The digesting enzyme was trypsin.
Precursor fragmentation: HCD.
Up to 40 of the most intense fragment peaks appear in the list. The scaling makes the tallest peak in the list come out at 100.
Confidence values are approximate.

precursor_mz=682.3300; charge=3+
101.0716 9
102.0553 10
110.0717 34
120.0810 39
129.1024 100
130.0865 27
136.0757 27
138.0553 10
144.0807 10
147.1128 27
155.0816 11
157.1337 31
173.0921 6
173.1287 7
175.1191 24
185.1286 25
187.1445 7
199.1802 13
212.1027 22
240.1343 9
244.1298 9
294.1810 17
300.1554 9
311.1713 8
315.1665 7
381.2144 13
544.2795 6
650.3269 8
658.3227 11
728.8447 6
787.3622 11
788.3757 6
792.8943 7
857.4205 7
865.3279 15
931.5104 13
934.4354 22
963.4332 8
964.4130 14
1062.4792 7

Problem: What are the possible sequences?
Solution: IAM[+15.9949]EKLSGHQFENYSFK
Match confidence: very strong, 99%

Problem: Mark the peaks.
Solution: 129.1024 = y1-H2O; 120.0810 = imm. F; 110.0717 = imm. H; 157.1337 = a2; 130.0865 = y1-NH3; 136.0757 = imm. Y; 147.1128 = y1; 185.1286 = b2; 934.4354 = y7; 294.1810 = y2; 381.2144 = y3; 787.3622 = y6; 658.3227 = y5; 102.0553 = imm. E; 101.0716 = imm. Q; 1062.4792 = y8; 792.8943 = y13++; 857.4205 = y14++; 544.2795 = y4; 728.8447 = y12++

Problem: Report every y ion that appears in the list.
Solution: y1, y2, y3, y4, y5, y6, y7, y8, y12, y13 and y14.

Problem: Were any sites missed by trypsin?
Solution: 1 found, after K5.